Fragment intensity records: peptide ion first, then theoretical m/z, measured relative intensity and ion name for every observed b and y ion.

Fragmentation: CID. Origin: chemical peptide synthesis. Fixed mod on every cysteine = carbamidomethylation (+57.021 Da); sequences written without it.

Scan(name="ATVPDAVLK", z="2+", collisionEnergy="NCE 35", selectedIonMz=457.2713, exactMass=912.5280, peak_mz=[642.382,371.229,741.451,272.160,173.092,321.695,421.753,767.430,273.168,260.197,654.346,545.329,430.302,369.213,147.113,842.498,359.265,555.277,484.240], ab=[100.0,23.9,23.3,6.2,6.1,2.4,1.1,0.8,0.7,0.6,0.6,0.5,0.4,0.4,0.4,0.3,0.2,0.1,0.1], label=["y6","y7++","y7","b3","b2","y6++","y8++","b8","y5++","y2","b7","y5","y4","b4","y1","y8","y3","b6","b5"])

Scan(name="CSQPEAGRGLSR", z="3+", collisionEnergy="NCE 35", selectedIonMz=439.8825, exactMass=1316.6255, peak_mz=[471.759,535.789,472.206,358.712,579.305,376.129,248.070,423.233,323.193,602.224,432.257,528.748,175.119,375.235,473.181,730.282,572.264,588.358,673.261,294.682,262.151,443.695,645.379,716.416], ab=[100.0,58.8,44.8,20.0,16.5,11.2,8.6,7.8,5.2,2.5,2.3,2.1,1.3,1.2,1.1,0.9,0.9,0.6,0.5,0.3,0.3,0.3,0.1,0.1], label=["y9++","y10++","b9++","y7++","y11++","b3","b2","y8++","y6++","b5","y4","b10++","y1","y3","b4","b7","b11++","y5","b6","y5++","y2","b8++","y6","y7"])

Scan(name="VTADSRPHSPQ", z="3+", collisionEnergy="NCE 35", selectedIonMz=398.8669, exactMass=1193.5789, peak_mz=[497.739,548.263,387.187,201.123,476.236,404.707,462.220,244.129,331.161,524.762,565.273,147.076,432.720,364.190,283.140,361.191,315.664,474.219,468.220,808.406,272.160,864.432,923.433,721.374,630.321,951.464], ab=[100.0,56.3,37.0,16.9,14.8,8.6,7.1,6.5,3.9,3.9,2.5,2.4,2.3,1.4,1.2,0.7,0.3,0.2,0.2,0.2,0.1,0.1,0.1,0.1,0.1,0.1], label=["y9++","y10++","b4","b2","b9++","y7++","y8++","y2","y3","b10++","y5","y1","b8++","b7++","y5++","y6++","b6++","b5","y4","y7","b3","b8","y8","y6","b6","b9"])

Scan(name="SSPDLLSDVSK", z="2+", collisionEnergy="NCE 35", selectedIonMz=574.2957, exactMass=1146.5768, peak_mz=[487.264,973.520,535.272,648.356,500.235,613.319,448.240,761.440,914.447,700.351,175.071,530.780,1001.479,333.213,234.145,876.467,815.378,387.151,272.124,1060.552,324.682], ab=[100.0,8.6,5.6,5.0,2.9,2.7,2.1,1.3,1.1,1.1,0.9,0.9,0.8,0.7,0.7,0.7,0.5,0.3,0.1,0.1,0.1], label=["y9++","y9","y5","y6","b5","b6","y4","y7","b9","b7","b2","y10++","b10","y3","y2","y8","b8","b4","b3","y10","y6++"])

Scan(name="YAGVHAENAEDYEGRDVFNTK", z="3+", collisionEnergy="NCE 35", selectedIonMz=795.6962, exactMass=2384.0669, peak_mz=[997.946,929.416,893.898,614.801,889.374,1069.464,1075.990,1012.443,1157.486,938.908,829.376,608.340,1119.988,528.257,468.749,672.315,599.294,1111.509,728.336,292.129,1042.459,772.355,936.490,1047.480,1228.596,509.272,913.416,723.367,362.187,362.203,736.836,1065.532,391.198,1449.592,842.379,579.247,235.108,831.861,1343.623,725.299,533.270,248.160,1320.549,879.468,521.733,457.212,1472.665,1543.702,1657.745,440.238,300.150,255.140,1777.741,1506.613,1786.788,1857.825,1876.810], ab=[100.0,68.7,26.6,21.3,18.2,18.2,17.7,13.1,12.3,11.6,10.9,9.6,9.1,9.0,7.5,7.0,6.8,6.2,6.0,5.8,5.6,5.2,5.0,4.1,4.1,3.7,2.6,2.4,2.3,2.3,2.2,2.1,2.0,1.9,1.8,1.8,1.7,1.5,1.3,1.2,1.1,1.1,0.8,0.7,0.6,0.6,0.5,0.4,0.3,0.3,0.2,0.1,0.1,0.1,0.1,0.1,0.1], label=["y17++","y16++","y15++","y10++","b16++","b19++","y19++","b18++","b11","b17++","y14++","y5","b20++","b5","y8++","y11++","b6","y20++","b7","b3","b10","y13++","y8","y18++","y10","y4","b9","y6","y6++","y3","y12++","y9","b4","b13","b8","b11++","b2","b15++","y11","b13++","y9++","y2","b12","y7","b10++","b9++","y12","y13","y14","y7++","b6++","y4++","b16","b14","y15","y16","b17"])

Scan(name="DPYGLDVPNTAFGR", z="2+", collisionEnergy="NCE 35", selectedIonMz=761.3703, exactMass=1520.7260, peak_mz=[976.485,546.256,661.283,861.458,1146.590,655.330,1089.569,433.172,379.209,376.150,450.246,551.294,703.857,431.233,1143.532,1290.600,665.337,1309.654,232.140,1072.495,971.447,857.404,545.288,1347.622,381.698,213.087,762.389,760.351], ab=[100.0,75.6,51.9,51.5,40.8,21.8,20.6,18.7,13.0,13.0,12.8,10.5,9.3,8.6,7.9,7.0,6.1,4.9,4.0,4.0,2.1,1.9,1.2,1.1,0.7,0.2,0.1,0.1], label=["y9","b5","b6","y8","y11","y12++","y10","b4","y3","b3","y4","y5","y13++","y8++","b11","b12","y6","y12","y2","b10","b9","b8","y10++","b13","y7++","b2","y7","b7"])

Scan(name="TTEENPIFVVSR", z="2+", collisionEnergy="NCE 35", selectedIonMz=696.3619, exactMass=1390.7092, peak_mz=[817.493,931.536,361.219,607.356,460.288,932.436,575.231,1060.579,1031.504,1189.621,262.151,595.314,461.188,1130.573,785.368,720.440,645.838,332.145,672.284,1217.605,203.103,466.272,409.250], ab=[100.0,42.7,39.6,31.9,30.9,29.8,26.1,24.2,21.1,20.2,17.0,16.8,15.6,14.6,8.4,5.6,3.8,3.2,2.7,2.4,2.0,1.5,0.9], label=["y7","y8","y3","y5","y4","b8","b5","y9","b9","y10","y2","y10++","b4","b10","b7","y6","y11++","b3","b6","b11","b2","y8++","y7++"])

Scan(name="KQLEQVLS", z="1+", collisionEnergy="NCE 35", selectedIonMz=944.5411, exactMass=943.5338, peak_mz=[839.499,726.414,627.346,499.287,816.446,370.245,688.388,446.261,575.304,318.202], ab=[100.0,52.4,7.9,5.9,3.4,2.6,1.4,1.3,0.9,0.2], label=["b7","b6","b5","b4","y7","b3","y6","y4","y5","y3"])